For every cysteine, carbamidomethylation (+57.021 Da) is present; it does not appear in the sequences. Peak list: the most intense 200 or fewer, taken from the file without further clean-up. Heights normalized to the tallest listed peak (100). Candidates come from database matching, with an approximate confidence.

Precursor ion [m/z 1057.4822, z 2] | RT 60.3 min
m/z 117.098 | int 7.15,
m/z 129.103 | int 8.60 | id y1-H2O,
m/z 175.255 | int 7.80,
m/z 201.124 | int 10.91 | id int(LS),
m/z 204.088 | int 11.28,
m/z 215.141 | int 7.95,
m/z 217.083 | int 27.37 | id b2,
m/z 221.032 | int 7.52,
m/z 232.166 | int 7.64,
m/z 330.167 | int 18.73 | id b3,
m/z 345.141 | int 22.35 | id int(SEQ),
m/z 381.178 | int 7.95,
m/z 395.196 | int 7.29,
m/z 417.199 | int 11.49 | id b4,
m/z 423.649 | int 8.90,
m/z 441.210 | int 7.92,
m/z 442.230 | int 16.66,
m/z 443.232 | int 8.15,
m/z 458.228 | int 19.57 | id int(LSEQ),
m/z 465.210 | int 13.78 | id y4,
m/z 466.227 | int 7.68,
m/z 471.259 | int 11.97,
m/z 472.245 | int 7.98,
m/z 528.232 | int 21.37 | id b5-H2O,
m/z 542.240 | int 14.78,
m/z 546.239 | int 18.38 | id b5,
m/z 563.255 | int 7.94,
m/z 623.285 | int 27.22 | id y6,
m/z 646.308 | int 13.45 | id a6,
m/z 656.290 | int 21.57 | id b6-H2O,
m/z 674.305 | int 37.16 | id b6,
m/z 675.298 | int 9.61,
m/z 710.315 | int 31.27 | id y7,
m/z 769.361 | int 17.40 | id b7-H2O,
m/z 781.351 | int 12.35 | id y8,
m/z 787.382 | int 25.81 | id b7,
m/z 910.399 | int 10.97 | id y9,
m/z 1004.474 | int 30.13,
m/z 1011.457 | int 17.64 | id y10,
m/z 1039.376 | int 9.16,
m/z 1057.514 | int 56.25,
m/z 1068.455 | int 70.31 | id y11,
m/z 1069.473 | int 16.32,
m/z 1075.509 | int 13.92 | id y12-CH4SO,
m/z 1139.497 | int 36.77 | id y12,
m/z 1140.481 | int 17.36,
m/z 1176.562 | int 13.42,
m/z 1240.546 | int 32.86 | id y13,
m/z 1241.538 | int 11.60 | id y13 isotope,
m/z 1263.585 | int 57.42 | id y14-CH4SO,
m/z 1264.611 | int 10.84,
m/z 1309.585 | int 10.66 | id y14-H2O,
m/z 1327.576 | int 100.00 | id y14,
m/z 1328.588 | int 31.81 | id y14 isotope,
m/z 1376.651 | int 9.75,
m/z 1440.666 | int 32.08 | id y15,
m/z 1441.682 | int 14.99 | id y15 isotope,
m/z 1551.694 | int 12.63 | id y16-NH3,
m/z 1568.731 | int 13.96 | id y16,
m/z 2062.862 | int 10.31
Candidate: TDLSEQISTAGTEASGTGNM(+15.99)K
Confidence: secure
Other possibilities: none found
PTMs: oxidation on M20 | Calculated monoisotopic mass: 2112.9481 Da | Precursor mass error: +0.8 ppm | Share of listed intensity explained: 71% | Source protein: Alpha-1,4 glucan phosphorylase (pygl, Q5RKM9) | Residues: 773-793 | Protein's organism: Danio rerio | Specificity: one end was not made by the enzyme

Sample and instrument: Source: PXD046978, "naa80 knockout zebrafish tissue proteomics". Biological source: Danio rerio. The sample: material: gut; genotype: wild type. The protease used was trypsin. Run on Orbitrap Exploris 480, fragmented with HCD.